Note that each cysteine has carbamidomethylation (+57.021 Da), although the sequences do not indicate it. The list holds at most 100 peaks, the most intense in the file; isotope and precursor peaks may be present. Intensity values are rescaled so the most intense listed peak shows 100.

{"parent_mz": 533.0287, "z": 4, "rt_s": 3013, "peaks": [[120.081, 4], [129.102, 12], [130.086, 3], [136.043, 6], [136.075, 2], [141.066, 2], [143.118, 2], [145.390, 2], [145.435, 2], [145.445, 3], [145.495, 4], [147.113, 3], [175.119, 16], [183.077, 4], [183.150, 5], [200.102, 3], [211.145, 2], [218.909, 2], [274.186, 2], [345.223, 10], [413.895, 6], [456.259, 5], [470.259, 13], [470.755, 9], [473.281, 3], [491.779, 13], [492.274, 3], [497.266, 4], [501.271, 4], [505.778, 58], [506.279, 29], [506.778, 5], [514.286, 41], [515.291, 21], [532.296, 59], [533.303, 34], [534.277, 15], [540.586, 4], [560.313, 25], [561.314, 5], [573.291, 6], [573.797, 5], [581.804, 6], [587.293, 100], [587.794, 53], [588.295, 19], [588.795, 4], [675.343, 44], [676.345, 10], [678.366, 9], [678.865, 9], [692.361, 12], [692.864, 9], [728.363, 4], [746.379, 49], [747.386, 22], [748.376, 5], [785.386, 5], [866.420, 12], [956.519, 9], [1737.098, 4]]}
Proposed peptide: RRQEQIQAM(diox)PLADSQAVR (confidence 90%)
Formula: C86H149N31O30S; Mass error: +2.3 ppm; Cleavages seen: 10 of 17; From protein: Plectin (PLEC, Q15149); Protein positions: 1365-1382; Taxon: Homo sapiens
Explained peaks: 175.119: y1; 183.150: int(PL-CO); 200.102: int(QA); 211.145: int(PL); 274.186: y2; 345.223: y3; 456.259: y4-NH3; 470.259: b7(2+); 473.281: y4; 497.266: b8-NH3(2+); 505.778: b8(2+); 506.279: b8(2+) M+1; 506.778: b8(2+) M+2; 560.313: y5; 561.314: y5 M+1; 587.293: b9(2+); 587.794: b9(2+) M+1; 588.295: b9(2+) M+2; 588.795: b9(2+) M+3; 675.343: y6; 676.345: y6 M+1; 692.361: b11(2+); 692.864: b11(2+) M+1; 728.363: y7-H2O; 746.379: y7; 747.386: y7 M+1; 785.386: b13(2+); 956.519: y9

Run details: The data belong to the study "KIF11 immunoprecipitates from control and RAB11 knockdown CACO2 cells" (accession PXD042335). Sample species: Homo sapiens. Conditions of this sample: strain: Caco2; material: cell lysate immunoprecipitate; genotype: RAB11 knockdown; treatment: anti-KIF11 immunoprecipitation. Protein digestion was performed with trypsin. For these measurements the instrument was Q Exactive HF and fragmentation was done by HCD.